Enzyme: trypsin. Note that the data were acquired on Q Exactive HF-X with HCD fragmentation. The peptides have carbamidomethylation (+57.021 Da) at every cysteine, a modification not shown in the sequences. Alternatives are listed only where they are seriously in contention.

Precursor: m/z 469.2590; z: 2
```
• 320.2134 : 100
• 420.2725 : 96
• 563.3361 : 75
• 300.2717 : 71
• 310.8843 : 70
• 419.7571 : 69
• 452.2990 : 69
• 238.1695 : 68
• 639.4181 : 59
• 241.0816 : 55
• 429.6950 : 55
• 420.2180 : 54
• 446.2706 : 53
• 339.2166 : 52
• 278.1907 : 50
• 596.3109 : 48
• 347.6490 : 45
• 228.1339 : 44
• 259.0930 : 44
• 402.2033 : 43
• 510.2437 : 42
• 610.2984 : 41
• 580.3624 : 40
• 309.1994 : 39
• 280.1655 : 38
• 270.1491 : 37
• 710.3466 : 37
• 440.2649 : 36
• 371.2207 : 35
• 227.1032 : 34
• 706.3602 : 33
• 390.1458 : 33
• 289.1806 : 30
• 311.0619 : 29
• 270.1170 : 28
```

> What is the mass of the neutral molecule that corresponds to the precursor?
Applying (m/z − 1.00728) × 2 yields 936.503 Da.

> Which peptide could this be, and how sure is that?
1) EEVQLTSK[Label:2H(4)] 99%

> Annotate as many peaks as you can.
238.1695: y2+; 339.2166: y3+; 452.2990: y4+; 580.3624: y5+; 259.0930: b2+; 563.3361: y5-NH3+; 241.0816: b2-H2O+

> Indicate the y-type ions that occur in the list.
y2, y3, y4 and y5.